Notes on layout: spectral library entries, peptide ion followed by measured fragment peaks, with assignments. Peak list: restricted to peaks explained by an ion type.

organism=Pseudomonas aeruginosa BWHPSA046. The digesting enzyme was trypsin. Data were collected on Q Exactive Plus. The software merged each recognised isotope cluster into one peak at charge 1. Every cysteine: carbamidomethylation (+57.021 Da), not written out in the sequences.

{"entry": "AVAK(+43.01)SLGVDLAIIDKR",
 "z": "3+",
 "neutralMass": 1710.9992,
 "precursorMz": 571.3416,
 "mass": [143.118, 171.113, 173.128, 175.119, 201.123, 242.149, 243.146, 258.146, 272.123, 303.214, 418.241, 531.325, 644.409, 715.446, 771.458, 828.528, 943.556, 1042.617, 1099.646, 1212.729, 1299.764, 1453.838, 1524.876],
 "intensity": [100, 55, 16, 27, 20, 12, 13, 9, 10, 77, 12, 32, 44, 55, 7, 28, 69, 9, 93, 19, 69, 20, 41],
 "annotation": ["a2+", "b2+", "SL-CO internal", "y1+", "SL internal", "b3+", "AK(+43.01) internal", "SLG internal", "GVD internal", "y2+", "y3+", "y4+", "y5+", "y6+", "y14++", "y7+", "y8+", "y9+", "y10+", "y11+", "y12+", "y13-NH3+", "y14-NH3+"]}
Confidence in the match: good